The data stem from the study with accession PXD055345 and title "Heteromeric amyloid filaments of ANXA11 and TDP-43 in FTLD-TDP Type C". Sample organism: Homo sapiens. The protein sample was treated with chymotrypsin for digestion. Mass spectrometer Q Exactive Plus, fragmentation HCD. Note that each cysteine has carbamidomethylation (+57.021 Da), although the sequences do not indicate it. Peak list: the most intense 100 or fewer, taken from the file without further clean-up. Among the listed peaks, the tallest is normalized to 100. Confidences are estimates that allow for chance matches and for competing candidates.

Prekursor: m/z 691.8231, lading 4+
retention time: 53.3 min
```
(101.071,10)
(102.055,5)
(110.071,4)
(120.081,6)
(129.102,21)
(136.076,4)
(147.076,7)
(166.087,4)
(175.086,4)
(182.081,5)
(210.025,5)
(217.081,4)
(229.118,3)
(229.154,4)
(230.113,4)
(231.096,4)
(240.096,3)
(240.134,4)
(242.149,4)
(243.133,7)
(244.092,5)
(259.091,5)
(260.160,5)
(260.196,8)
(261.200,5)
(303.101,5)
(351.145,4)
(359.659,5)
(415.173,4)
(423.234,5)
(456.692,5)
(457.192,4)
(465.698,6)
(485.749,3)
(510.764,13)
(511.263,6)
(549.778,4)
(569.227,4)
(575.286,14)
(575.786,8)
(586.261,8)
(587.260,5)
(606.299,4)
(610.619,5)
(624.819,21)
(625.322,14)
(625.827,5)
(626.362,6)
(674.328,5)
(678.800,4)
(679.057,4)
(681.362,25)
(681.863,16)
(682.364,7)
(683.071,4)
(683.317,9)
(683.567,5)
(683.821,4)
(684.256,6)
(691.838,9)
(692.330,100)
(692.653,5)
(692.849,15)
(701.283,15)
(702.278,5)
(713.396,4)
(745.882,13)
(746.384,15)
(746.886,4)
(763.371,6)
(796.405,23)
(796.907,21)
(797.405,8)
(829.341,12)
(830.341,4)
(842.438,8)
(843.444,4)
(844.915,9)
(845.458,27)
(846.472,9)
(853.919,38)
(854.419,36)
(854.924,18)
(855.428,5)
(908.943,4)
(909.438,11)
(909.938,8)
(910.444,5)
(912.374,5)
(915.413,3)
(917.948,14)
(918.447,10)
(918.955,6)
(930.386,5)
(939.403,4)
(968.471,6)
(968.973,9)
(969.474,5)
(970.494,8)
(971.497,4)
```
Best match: QRDGEDQTQDTELVETRPAGDRTF (0.99)
Mods: none
Chemical formula: C112H178N36O46
Calculated monoisotopic mass: 2763.2696 Da
Precursor mass error: -2.3 ppm
Matched intensity: 60%
Bonds covered: 14 of 23
Taxon: Homo sapiens
Order taken from the database: Q1-E5, T16-R17, P18-D21, R22-T23
Matched peaks: 853.919 (y15^2), 854.419 (y15^2 isotope), 681.362 (y12^2), 796.405 (y14^2), 624.819 (y11^2), 796.907 (y14^2 isotope), 854.924 (y15^2 2nd isotope), 681.863 (y12^2 isotope), 701.283 (b6), 746.384 (y13^2 isotope), 917.948 (y16^2), 575.286 (y10^2), 625.322 (y11^2 isotope), 745.882 (y13^2), 510.764 (y9^2), 829.341 (b7), 909.438 (y16-17^2), 101.071 (a1), 918.447 (y16^2 isotope), 844.915 (y15-18^2), 968.973 (y17^2 isotope), 586.261 (b5), 797.405 (y14^2 2nd isotope), 575.786 (y10^2 isotope), 909.938 (y16-17^2 isotope), 243.133 (EL internal), 682.364 (y12^2 2nd isotope), 968.471 (y17^2), 684.256 (b6-17), 465.698 (b8^2), 763.371 (y7), 120.081 (imm. F), 918.955 (y16^2 2nd isotope), 511.263 (y9^2 isotope), 423.234 (y3), 910.444 (y16-17^2 2nd isotope), 625.827 (y11^2 2nd isotope), 102.055 (imm. E), 456.692 (b8-18^2), 587.260 (b5 isotope), 912.374 (b8-18), 855.428 (y15^2 3rd isotope), 930.386 (b8), 969.474 (y17^2 2nd isotope), 244.092 (DQ internal), 231.096 (TE internal), 166.087 (y1), 746.886 (y13^2 2nd isotope), 351.145 (b6^2), 908.943 (y16-18^2), 230.113 (QT internal), 569.227 (b5-17), 830.341 (b7 isotope), 457.192 (b8-18^2 isotope), 415.173 (b7^2), 217.081 (DT internal), 229.118 (VE internal)